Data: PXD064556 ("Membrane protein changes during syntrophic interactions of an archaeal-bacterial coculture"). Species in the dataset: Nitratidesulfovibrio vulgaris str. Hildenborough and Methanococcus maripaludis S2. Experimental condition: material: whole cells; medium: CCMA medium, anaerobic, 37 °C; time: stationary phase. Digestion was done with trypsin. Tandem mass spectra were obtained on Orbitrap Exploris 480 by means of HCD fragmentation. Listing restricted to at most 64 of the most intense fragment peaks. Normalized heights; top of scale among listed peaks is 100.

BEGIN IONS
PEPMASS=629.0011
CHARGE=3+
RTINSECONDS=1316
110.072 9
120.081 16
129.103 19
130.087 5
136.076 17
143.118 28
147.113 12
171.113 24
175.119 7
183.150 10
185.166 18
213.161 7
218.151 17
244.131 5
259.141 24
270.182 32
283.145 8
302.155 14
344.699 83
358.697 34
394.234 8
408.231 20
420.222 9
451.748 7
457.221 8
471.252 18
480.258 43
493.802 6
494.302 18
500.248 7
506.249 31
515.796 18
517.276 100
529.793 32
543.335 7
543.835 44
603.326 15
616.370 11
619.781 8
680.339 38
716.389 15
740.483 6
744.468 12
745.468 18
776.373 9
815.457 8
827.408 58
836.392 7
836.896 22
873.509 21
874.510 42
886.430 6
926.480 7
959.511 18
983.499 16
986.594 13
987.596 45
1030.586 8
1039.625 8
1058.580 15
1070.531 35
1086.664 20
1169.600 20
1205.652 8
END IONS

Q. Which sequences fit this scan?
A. PDRHPIVSGVFYPGTSR
Probability: 99%

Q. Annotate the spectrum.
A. 110.072: immonium H, 120.081: immonium F, 136.076: immonium Y, 175.119: y1+, 185.166: int. IV-CO, 213.161: int. IV, 244.131: int. VSG, 259.141: y5++, 302.155: b5++, 358.697: b6++, 408.231: b7++, 420.222: y4+, 451.748: b8++, 471.252: b9-H2O++, 480.258: b9++, 500.248: y5-NH3+, 506.249: b4+, 517.276: y5+, 529.793: b10++, 603.326: b11++, 680.339: y6+, 716.389: b6+, 815.457: b7+, 827.408: y7+, 926.480: y8+, 959.511: b9+, 983.499: y9+, 1030.586: a10+, 1058.580: b10+, 1070.531: y10+, 1169.600: y11+, 1205.652: b11+
Likely interfering peptide: GIVIEKVGLEAK (2+, m/z 628.39): 147.113: y1+, 171.113: b2+, 218.151: y2+, 270.182: b3+, 616.370: y6+, 744.468: y7+, 873.509: y8+, 986.594: y9+